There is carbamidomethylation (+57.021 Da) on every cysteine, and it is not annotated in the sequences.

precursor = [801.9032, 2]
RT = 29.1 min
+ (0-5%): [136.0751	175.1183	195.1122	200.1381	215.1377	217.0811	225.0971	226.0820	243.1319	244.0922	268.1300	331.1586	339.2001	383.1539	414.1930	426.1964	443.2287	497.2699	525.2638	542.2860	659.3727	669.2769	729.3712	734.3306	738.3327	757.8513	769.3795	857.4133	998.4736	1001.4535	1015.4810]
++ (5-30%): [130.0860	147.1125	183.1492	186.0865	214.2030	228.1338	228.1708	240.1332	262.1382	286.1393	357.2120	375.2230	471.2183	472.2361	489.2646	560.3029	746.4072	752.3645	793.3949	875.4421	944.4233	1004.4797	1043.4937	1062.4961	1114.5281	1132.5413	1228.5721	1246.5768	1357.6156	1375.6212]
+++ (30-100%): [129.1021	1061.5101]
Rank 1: VKENAGEESVANLDK (99%)
Calculated monoisotopic mass: 1601.7897 Da; Mass error: +1.4 ppm; Share of listed intensity explained: 83%; Bond coverage: 14 of 14; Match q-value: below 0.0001; Protein match: succinate dehydrogenase (DPMN_021450, A0A9D4NM66); Residues: 77-91; Organism: Dreissena polymorpha; Precursor neutral mass: 1601.792 Da
Marked peaks: 129.1021 (y1-18); 130.0860 (y1-17); 147.1125 (y1); 186.0865 (internal-NA); 200.1381 (internal-NL-28); 217.0811 (internal-ES); 226.0820 (internal-EN-18); 228.1338 (internal-NL); 228.1708 (b2); 244.0922 (internal-EN); 262.1382 (y2); 339.2001 (b3-18); 357.2120 (b3); 375.2230 (y3); 414.1930 (internal-ANLD); 472.2361 (y4-17); 489.2646 (y4); 525.2638 (b5-17); 542.2860 (b5); 560.3029 (y5); 659.3727 (y6); 729.3712 (y7-17); 746.4072 (y7); 752.3645 (y14^2+); 793.3949 (precursor-17^2+); 857.4133 (b8); 875.4421 (y8); 944.4233 (b9); 1004.4797 (y9); 1043.4937 (b10); 1061.5101 (y10); 1114.5281 (b11); 1132.5413 (y11); 1228.5721 (b12); 1246.5768 (y12); 1357.6156 (y13-18); 1375.6212 (y13)

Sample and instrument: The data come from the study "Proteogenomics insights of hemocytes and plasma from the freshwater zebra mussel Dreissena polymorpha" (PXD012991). Sample source (organism): Dreissena polymorpha. Enzyme used for proteolysis: trypsin. Measured on Q Exactive.